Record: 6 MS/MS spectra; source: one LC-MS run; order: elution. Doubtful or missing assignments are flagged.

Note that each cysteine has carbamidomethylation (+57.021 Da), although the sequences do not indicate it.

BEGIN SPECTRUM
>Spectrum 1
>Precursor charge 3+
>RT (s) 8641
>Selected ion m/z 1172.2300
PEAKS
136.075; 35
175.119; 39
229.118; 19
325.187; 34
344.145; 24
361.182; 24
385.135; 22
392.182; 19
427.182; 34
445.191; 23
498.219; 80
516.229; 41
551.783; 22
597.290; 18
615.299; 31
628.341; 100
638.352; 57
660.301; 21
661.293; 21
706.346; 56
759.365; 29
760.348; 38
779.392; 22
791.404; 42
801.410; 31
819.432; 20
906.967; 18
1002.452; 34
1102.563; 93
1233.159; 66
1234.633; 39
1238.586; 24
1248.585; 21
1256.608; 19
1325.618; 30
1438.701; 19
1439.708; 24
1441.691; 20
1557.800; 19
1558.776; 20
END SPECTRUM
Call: DDLTAVQGTTPYTHSNPGTPINMPWLGSTQTGR at M+1
Probability correct: 90%
Mods: none; Formula: C151H233N43O52S; Cleavages seen: 11 of 32
Assigned peaks: {"136.08": "immonium Y", "175.12": "y1", "229.12": "internal-DL", "325.19": "internal-PIN", "344.15": "b3", "427.18": "b4-H2O", "445.19": "b4", "498.22": "b5-H2O", "516.23": "b5", "551.78": "y10²⁺", "597.29": "b6-H2O", "615.30": "b6", "706.35": "y7", "779.39": "y14²⁺", "801.41": "y8-H2O", "819.43": "y8", "906.97": "y17²⁺", "1102.56": "y10", "1256.61": "y23²⁺", "1441.69": "y27-NH3²⁺", "1557.80": "y14"}

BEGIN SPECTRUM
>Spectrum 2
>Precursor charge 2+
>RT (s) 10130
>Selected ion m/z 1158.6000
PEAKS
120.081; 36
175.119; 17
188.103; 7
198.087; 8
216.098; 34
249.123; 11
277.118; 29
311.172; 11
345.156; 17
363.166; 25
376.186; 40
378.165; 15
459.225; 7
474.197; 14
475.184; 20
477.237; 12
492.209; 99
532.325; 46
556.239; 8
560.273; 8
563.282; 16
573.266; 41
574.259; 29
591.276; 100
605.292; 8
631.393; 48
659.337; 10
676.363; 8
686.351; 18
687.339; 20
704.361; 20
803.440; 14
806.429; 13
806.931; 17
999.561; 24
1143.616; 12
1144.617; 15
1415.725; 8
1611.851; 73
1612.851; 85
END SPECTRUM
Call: NTFEVIPVNSAGSPVGDVPFIR at M+1
Probability correct: 90%
Mods: none; Formula: C105H163N27O32; Cleavages seen: 12 of 21
Assigned peaks: {"120.08": "immonium F", "175.12": "y1", "188.10": "a2", "198.09": "b2-H2O", "216.10": "b2", "249.12": "internal-TF", "277.12": "internal-FE", "311.17": "internal-PVN", "345.16": "b3-H2O", "363.17": "b3", "376.19": "internal-FEV", "378.17": "internal-TFE", "459.23": "internal-DVPF", "474.20": "b4-H2O", "475.18": "b4-NH3", "477.24": "internal-TFEV", "492.21": "b4", "532.33": "y4", "563.28": "a5", "573.27": "b5-H2O", "591.28": "b5", "631.39": "y5", "676.36": "a6", "686.35": "b6-H2O", "687.34": "b6-NH3", "704.36": "b6", "803.44": "y7", "806.43": "y16²⁺", "806.93": "y16²⁺ isotope", "999.56": "y9", "1143.62": "y11", "1144.62": "y11 isotope", "1415.73": "y14", "1611.85": "y16", "1612.85": "y16 isotope"}

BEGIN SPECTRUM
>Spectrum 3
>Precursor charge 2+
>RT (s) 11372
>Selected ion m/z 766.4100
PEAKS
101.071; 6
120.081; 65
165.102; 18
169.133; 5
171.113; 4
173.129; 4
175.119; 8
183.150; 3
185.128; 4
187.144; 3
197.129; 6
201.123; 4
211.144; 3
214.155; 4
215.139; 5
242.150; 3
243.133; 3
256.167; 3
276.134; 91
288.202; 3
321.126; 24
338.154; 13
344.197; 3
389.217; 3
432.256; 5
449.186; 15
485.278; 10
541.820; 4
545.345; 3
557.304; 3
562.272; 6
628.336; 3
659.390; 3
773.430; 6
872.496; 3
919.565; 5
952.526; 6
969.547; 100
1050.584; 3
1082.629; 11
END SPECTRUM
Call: [Carbamyl]-MFQLPVNNLGSLR
Probability correct: 99%
Mods: carbamylation on the N-terminus; Formula: C67H110N20O19S; Cleavages seen: 9 of 12
Assigned peaks: {"101.07": "immonium Q", "120.08": "immonium F", "169.13": "internal-PV-CO", "171.11": "internal-LG", "173.13": "internal-SL-CO", "175.12": "y1", "183.15": "internal-LP-CO", "197.13": "internal-PV", "201.12": "internal-SL", "211.14": "internal-LP", "214.16": "internal-QL-CO", "242.15": "internal-QL", "276.13": "internal-FQ", "288.20": "y2", "389.22": "internal-FQL", "432.26": "y4", "485.28": "y9²⁺", "541.82": "y10²⁺", "545.35": "y5", "659.39": "y6", "773.43": "y7", "872.50": "y8", "952.53": "y9-NH3", "969.55": "y9", "1082.63": "y10"}

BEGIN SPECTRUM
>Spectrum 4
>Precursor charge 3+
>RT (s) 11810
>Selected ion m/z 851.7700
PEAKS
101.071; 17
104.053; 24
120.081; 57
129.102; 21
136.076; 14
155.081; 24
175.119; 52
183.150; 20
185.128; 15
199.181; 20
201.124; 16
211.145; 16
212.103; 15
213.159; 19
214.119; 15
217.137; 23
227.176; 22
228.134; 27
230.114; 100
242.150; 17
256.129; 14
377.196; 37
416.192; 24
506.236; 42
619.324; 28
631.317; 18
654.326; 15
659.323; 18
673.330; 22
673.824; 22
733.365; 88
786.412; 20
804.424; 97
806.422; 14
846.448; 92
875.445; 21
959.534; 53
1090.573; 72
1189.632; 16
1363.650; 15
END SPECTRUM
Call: VGGPPPEGLPGFNSGVMLLNLEAMR at M+1
Probability correct: 50%
Other candidates: VGGPPPEGLPGFN[Deamidated]SGVMLLNLEAMR (40%)
Deamidation and a 13C precursor both add about 1 Da.
Assigned peaks for the first candidate: {"104.05": "immonium M", "120.08": "immonium F", "129.10": "a2", "155.08": "internal-GP", "175.12": "y1", "183.15": "internal-LP-CO", "199.18": "internal-LL-CO", "211.15": "internal-LP", "212.10": "internal-GGP", "214.12": "b3", "227.18": "internal-LL", "228.13": "internal-LN", "377.20": "y3", "416.19": "internal-PGFN", "506.24": "y4", "619.32": "y5", "673.33": "b8-H2O", "733.37": "y6", "786.41": "b9-H2O", "804.42": "b9", "846.45": "y7", "959.53": "y8", "1090.57": "y9", "1189.63": "y10"}

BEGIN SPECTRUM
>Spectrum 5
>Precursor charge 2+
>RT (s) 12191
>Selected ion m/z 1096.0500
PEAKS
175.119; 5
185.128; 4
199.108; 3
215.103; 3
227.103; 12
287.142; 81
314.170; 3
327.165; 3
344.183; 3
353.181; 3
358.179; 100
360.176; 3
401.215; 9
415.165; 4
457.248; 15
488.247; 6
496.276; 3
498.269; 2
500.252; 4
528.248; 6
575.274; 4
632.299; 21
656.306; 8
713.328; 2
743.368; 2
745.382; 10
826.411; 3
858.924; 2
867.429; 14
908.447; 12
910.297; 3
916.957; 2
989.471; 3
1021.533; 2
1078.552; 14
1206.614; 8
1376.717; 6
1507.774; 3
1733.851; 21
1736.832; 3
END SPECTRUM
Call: [Carbamyl]-MLAVPEMGLQGLYIGSSPER
Probability correct: 99%
Mods: carbamylation on the N-terminus; Formula: C95H155N25O30S2; Cleavages seen: 13 of 19
Assigned peaks: {"175.12": "y1", "401.22": "y3", "415.17": "internal-PEMG", "488.25": "y4", "528.25": "internal-PEMGL", "575.27": "y5", "632.30": "y6", "656.31": "internal-PEMGLQ", "745.38": "y7", "858.92": "y16-NH3²⁺", "867.43": "y16²⁺", "908.45": "y8", "916.96": "y17²⁺", "1021.53": "y9", "1078.55": "y10", "1206.61": "y11", "1376.72": "y13", "1733.85": "y16"}

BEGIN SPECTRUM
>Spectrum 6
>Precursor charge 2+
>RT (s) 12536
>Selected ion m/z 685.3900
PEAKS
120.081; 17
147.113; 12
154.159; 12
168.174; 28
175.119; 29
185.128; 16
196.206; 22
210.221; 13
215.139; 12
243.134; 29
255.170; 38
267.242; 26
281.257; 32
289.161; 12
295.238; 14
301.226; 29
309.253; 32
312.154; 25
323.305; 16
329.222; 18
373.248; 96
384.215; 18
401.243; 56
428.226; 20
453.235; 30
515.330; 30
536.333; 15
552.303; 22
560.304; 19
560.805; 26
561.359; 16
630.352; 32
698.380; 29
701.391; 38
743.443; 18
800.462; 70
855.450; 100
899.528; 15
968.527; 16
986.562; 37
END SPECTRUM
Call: [Acetyl]-VLESVVADLLNR
Probability correct: 99%
Mods: acetylation on the N-terminus; Formula: C60H104N16O20; Cleavages seen: 10 of 11
Assigned peaks: {"175.12": "y1", "215.14": "internal-LE-CO", "243.13": "internal-LE", "255.17": "b2", "289.16": "y2", "384.22": "b3", "453.24": "b4-H2O", "515.33": "y4", "552.30": "b5-H2O", "630.35": "y5", "701.39": "y6", "800.46": "y7", "855.45": "b8", "899.53": "y8", "968.53": "b9", "986.56": "y9"}

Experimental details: Organism(s): Homo sapiens. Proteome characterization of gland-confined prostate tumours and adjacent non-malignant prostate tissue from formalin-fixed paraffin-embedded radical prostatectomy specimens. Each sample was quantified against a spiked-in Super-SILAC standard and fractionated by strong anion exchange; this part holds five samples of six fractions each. Recorded for this sample: material: prostate tissue, formalin-fixed paraffin-embedded; method: Super-SILAC spike-in standard, SAX fractionation, Q Exactive; extract: whole cell protein extract, FASP digest. Proteolysis was carried out with trypsin. The spectra were recorded with HCD fragmentation.